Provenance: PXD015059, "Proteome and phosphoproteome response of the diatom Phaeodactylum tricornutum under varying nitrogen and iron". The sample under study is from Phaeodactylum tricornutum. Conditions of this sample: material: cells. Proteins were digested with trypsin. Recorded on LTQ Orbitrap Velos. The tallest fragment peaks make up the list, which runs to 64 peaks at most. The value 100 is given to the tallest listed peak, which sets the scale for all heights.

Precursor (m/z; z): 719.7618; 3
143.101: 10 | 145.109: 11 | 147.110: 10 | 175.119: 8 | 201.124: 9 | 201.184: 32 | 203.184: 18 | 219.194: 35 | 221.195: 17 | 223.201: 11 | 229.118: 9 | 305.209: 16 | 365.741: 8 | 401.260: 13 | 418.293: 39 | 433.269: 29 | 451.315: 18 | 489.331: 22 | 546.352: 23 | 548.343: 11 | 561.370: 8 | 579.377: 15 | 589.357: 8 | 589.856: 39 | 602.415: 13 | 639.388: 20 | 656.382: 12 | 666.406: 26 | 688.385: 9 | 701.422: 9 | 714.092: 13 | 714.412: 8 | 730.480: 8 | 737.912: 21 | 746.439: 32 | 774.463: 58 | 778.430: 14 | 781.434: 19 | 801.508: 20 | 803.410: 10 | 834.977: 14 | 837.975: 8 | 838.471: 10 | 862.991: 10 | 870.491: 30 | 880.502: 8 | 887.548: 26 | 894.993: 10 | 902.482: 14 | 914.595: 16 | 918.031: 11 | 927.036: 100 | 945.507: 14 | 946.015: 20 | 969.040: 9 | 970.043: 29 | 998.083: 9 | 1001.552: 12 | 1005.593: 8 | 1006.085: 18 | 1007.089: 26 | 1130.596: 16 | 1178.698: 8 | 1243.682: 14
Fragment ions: {"y1": 451.315, "y3": 579.377, "y4": 666.406, "y5": 781.434, "y6": 880.502, "y8": 1130.596, "y9": 1243.682, "y11(2+)": 714.412, "y12(2+)": 778.430, "y13(2+)": 834.977, "y14(2+)": 870.491, "b1": 418.293, "b2": 489.331, "b3": 602.415, "b4": 730.480, "b5": 801.508, "b6": 914.595, "b8": 1178.698, "parent-NH3(3+)": 714.092, "whole tag": 305.209}
Likeliest peptide: [iTRAQ8plex]-LAIQALLEVVDSGAK[iTRAQ8plex] with a sodium ion in place of a proton (+21.982 Da) (unlocalised)
Probability: 90%
Alternatives: -
Protein match: Proteasome subunit alpha type (PHATRDRAFT_19004, B7FU90) | Protein positions: 193-207 | Precursor neutral mass: 2156.264 Da